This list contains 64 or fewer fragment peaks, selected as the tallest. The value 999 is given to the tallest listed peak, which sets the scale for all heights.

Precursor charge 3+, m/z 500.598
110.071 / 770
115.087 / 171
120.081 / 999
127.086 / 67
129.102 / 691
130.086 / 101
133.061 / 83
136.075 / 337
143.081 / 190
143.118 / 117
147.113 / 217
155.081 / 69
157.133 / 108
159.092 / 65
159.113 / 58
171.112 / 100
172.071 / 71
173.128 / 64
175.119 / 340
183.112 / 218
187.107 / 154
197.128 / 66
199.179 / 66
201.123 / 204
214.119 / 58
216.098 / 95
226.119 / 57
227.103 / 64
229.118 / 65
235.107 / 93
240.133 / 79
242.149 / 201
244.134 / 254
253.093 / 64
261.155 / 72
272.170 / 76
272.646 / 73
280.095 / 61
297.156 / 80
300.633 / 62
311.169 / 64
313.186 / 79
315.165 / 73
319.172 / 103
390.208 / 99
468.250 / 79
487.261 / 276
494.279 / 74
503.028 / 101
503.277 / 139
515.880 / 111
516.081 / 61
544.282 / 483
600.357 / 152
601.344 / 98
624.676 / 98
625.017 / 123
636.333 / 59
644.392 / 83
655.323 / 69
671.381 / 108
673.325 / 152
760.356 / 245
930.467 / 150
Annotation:
y1: 175.119
y3: 319.172
y4: 390.208
y5: 487.261
y5^2+: 244.134
y6: 544.282
y6^2+: 272.646
y7: 673.325
y8: 760.356
y10: 930.467
b2: 143.081
b3: 242.149
b4: 313.186
a2: 115.087
int(AGS): 216.098
int(GPA): 226.119
int(ASVG): 315.165
Candidate peptides:
1. AAVAASVGLSEGPAGSR (prob. 99%)
Elemental formula: C62H106N20O23 | Calculated monoisotopic mass: 1498.7740 Da | Matched intensity: 31% | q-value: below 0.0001

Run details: Material from Homo sapiens was analysed. Peptides were produced with trypsin as the protease. Peptides were fragmented with HCD and the spectra were recorded on Q Exactive HF-X.